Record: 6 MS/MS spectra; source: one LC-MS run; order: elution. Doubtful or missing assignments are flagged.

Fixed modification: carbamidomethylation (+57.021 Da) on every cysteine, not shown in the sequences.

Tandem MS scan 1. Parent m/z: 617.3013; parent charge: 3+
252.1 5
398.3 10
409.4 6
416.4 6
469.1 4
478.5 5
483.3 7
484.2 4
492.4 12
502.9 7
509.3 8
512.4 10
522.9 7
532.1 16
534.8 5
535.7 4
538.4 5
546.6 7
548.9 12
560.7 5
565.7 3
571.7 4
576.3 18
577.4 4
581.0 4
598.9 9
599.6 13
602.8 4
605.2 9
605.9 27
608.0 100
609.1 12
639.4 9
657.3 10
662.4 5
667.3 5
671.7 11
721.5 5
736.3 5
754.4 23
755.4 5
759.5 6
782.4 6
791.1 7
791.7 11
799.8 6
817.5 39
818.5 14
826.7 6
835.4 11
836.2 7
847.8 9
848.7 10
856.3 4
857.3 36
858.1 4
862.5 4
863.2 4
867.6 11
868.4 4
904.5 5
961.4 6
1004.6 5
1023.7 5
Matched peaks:
y(3) +IDR(+6) 409.4
y(4) +E 538.4
y(5) +E 667.3
y(6) +S 754.4
y(7) +L 867.6
y(8) +H 1004.6
y(8)++ 502.9
y(11)++ +LHS 671.7
y(14)++ +NQE 857.3
b(2) +HN 252.1
b(4) +QE 509.3
b(6) +LH 759.5
b(8)++ +SH 492.4
b(9)++ +L 548.9
b(11)++ +SE 657.3
b(12)++ +E 721.5
b(14)++ +ID 835.4
y(10)-H2O++ 605.9
y(6) 13C 755.4
y(7) 13C 868.4
Leading candidate: HNQELHSHLSEEIDR(+6)
Certainty: 0.99
Competing matches: none
Error: +0.6 ppm
Cleavages seen: 11 of 14

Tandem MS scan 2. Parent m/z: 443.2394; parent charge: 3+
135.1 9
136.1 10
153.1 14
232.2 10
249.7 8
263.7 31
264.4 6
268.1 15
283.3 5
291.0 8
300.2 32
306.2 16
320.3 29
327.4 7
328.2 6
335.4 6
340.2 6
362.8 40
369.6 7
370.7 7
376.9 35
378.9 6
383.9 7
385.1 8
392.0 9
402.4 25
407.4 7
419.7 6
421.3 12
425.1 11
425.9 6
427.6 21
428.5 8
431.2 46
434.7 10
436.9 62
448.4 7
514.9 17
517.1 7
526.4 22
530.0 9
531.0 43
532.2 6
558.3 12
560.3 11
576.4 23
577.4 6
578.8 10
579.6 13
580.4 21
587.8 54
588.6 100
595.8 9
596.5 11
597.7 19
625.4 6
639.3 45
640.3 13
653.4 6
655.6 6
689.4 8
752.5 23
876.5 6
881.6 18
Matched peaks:
y(1) +K(+6) 153.1
y(2) +M(ox) 300.2
y(4) +EF 576.4
y(5) +L 689.4
b(4) 526.4
b(4)++ 263.7
b(5) +I 639.3
b(5)++ 320.3
b(6) +L 752.5
b(6)++ 376.9
b(7) +E 881.6
b(8)++ +F 514.9
b(9)++ +M(ox) 588.6
y(2)-NH3 283.3
y(4)-H2O 558.3
b(9)-H2O++ 579.6
y(4) 13C 577.4
b(5) 13C 640.3
Leading candidate: DFEK(+6)ILEFM(ox)K(+6)
Certainty: 0.99
Competing matches: none
Error: +2.4 ppm
Cleavages seen: 6 of 9

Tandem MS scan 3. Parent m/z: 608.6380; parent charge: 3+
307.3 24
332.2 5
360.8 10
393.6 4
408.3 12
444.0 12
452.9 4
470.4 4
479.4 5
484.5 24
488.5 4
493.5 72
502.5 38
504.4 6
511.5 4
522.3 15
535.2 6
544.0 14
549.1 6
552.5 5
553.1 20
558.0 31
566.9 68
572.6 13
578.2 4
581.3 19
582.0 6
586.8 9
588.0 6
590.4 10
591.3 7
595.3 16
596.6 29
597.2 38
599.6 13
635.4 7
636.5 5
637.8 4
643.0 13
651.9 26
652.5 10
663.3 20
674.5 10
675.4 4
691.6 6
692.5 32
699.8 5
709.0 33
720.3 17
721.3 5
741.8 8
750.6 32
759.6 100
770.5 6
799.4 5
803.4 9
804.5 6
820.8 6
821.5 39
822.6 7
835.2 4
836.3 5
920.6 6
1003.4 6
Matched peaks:
y(3) +PGK(+6) 307.3
y(4) +T 408.3
y(5) +N 522.3
y(6) +L 635.4
y(7) +G 692.5
y(8) +E 821.5
y(9) +V 920.6
y(11)++ +PS 553.1
y(12)++ +G 581.3
b(7) 663.3
b(7)++ 332.2
b(8) +G 720.3
b(8)++ 360.8
b(10)++ +PS 452.9
b(11) +V 1003.4
b(11)++ 502.5
b(12)++ +E 566.9
b(13)++ +G 595.3
b(14)++ +L 651.9
b(15)++ +N 709.0
b(16)++ +T 759.6
y(8)-H2O 803.4
y(11)-H2O++ 544.0
y(12)-H2O++ 572.6
b(11)-H2O++ 493.5
b(12)-H2O++ 558.0
b(14)-H2O++ 643.0
b(16)-H2O++ or y(16)++ 750.6
b(8) 13C 721.3
y(8) 13C 822.6
Leading candidate: HEGGPGQGPSVEGLNTPGK(+6)
Certainty: 0.99
Competing matches: none
Error: +0.9 ppm
Cleavages seen: 9 of 18

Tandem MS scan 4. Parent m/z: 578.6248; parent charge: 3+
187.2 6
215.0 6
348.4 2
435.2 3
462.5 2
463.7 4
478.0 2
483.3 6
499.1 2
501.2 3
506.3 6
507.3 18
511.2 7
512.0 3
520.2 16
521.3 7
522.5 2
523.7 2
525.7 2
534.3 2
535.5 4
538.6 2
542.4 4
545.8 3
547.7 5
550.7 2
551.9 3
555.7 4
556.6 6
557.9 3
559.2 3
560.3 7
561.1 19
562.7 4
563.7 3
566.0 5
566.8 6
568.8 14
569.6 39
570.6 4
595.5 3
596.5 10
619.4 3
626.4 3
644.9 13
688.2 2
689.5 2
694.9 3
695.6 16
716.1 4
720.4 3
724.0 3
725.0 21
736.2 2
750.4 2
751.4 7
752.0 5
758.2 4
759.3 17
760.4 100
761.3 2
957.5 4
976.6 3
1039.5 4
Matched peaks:
y(4) 483.3
y(5) +L 596.5
y(6) +V 695.6
y(12)++ 644.9
y(13)++ +C 725.0
y(14)++ +A 760.4
y(14)+++ 507.3
b(9)++ 463.7
b(10) +L 1039.5
b(10)++ 520.2
b(11)++ +V 569.6
b(12)++ +L 626.4
b(11)-H2O++ 561.1
a(2) 187.2
Leading candidate: DVACGANHTLVLDSQK(+6)
Certainty: 0.99
Competing matches: none
Error: +0.9 ppm
Cleavages seen: 7 of 15

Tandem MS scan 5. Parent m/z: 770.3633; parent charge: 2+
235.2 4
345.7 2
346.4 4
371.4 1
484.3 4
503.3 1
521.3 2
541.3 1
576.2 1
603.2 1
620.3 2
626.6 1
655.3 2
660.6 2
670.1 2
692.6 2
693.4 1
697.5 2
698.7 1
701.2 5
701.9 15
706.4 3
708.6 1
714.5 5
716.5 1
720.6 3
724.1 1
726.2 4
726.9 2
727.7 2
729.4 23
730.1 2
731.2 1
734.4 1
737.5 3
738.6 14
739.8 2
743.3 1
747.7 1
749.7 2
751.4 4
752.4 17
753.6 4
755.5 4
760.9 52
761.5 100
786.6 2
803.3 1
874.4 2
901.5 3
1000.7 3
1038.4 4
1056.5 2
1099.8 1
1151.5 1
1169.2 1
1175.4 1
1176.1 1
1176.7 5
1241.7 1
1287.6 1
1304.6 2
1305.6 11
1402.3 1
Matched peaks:
y(4) 484.3
y(11) 1176.7
y(12) +E 1305.6
y(13)++ +P 701.9
b(2) +HP 235.2
b(7) 737.5
b(10) +GM(ox)D 1056.5
y(6)-NH3 729.4
b(3)-H2O 346.4
b(10)-H2O 1038.4
parent-H2O++ 761.5
Leading candidate: HPESNTAGM(ox)DIFAK(+6)
Certainty: 0.99
Competing matches: none
Error: -0.7 ppm
Cleavages seen: 5 of 13

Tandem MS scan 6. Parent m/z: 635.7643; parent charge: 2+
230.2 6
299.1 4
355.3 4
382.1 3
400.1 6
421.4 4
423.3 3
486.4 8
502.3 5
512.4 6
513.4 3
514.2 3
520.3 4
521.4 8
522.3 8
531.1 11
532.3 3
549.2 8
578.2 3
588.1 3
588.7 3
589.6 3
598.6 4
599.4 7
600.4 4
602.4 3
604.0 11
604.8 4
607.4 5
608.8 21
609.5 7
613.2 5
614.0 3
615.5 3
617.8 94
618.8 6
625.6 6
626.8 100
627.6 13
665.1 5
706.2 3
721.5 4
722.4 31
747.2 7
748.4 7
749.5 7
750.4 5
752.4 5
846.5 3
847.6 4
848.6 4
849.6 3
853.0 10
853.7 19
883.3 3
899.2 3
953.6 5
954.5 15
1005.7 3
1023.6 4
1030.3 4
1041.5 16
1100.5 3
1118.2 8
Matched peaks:
y(3) +MAK(+6) 355.3
y(4) +M(ox) 502.3
y(6) +GY 722.4
y(7) +M 853.7
y(8) +T 954.5
y(9) +S 1041.5
b(2) +DN 230.2
b(5) +STM 549.2
b(10) 1118.2
b(3)-H2O 299.1
b(4)-H2O 400.1
b(5)-H2O 531.1
b(5)-NH3 532.3
b(7)-NH3 752.4
b(9)-NH3 1030.3
b(10)-H2O 1100.5
parent-H2O++ 626.8
Leading candidate: DNSTMGYM(ox)MAK(+6)
Certainty: 0.80
Competing matches: DNSTMGYMM(ox)AK(+6), 0.15

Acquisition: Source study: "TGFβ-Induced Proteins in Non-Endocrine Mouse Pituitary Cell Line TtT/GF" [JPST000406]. Source organism: Mus musculus. Digestion: trypsin. Spectra were acquired on LTQ Orbitrap. Fragments were measured at unit resolution, so match them within 0.5 m/z.